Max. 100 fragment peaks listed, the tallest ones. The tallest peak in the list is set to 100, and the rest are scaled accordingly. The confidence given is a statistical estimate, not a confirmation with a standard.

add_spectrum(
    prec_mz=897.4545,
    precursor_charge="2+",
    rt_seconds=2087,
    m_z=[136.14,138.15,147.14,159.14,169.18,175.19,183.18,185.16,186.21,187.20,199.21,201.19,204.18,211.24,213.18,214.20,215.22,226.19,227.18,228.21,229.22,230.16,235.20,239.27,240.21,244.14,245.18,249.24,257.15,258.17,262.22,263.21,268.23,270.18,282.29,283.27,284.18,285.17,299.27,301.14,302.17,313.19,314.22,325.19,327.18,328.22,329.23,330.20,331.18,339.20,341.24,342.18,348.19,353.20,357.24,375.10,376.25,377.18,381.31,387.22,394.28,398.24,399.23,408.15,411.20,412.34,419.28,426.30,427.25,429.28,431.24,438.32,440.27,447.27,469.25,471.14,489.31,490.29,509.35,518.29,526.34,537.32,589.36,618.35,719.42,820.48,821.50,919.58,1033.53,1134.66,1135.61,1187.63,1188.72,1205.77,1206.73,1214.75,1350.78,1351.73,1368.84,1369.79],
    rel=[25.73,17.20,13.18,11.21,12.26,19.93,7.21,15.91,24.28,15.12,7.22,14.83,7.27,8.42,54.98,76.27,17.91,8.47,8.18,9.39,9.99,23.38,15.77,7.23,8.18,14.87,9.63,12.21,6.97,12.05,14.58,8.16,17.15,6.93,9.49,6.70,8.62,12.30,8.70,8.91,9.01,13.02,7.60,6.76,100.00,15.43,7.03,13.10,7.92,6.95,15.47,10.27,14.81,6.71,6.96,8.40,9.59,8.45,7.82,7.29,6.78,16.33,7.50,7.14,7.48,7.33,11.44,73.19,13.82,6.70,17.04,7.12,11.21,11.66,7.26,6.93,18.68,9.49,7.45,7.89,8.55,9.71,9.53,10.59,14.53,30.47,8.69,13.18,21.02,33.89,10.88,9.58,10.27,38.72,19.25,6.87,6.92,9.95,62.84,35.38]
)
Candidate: (+42.01)-AVNVYATNVTTENLSR
Conf.: 0.99
Competing matches: nothing close
Modifications: acetylation on the N-terminus | Elemental formula: C76H124N22O28 | Calculated monoisotopic mass: 1792.8955 Da | Error: -0.6 ppm | Residues whose order the peaks leave open: A1-V2, N13-L14
Marked peaks: {"immonium Y": 136.14, "y1+": 175.19, "a2+": 185.16, "b2+": 213.18, "y2+": 262.22, "a3+": 299.27, "b3+": 327.18, "y3-H2O+": 357.24, "a4+": 398.24, "b4-H2O+": 408.15, "b4+": 426.30, "b4+ isotope": 427.25, "y4+": 489.31, "b5+": 589.36, "y5+": 618.35, "y6+": 719.42, "y7+": 820.48, "y7+ isotope": 821.50, "y8+": 919.58, "y9+": 1033.53, "y10+": 1134.66, "y10+ isotope": 1135.61, "y11-H2O+": 1187.63, "y11+": 1205.77, "y11+ isotope": 1206.73, "y12-H2O+": 1350.78, "y12-NH3+": 1351.73, "y12+": 1368.84, "y12+ isotope": 1369.79}

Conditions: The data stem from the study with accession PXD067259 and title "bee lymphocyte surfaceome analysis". Taxon: Apis mellifera. Sample conditions: material: hemocytes; extract: cell-surface tryptic shaving peptides. Protease: trypsin. Instrument used: Orbitrap Exploris 240. Fragmentation used: HCD. Expect fragment mass errors of up to 0.5 m/z.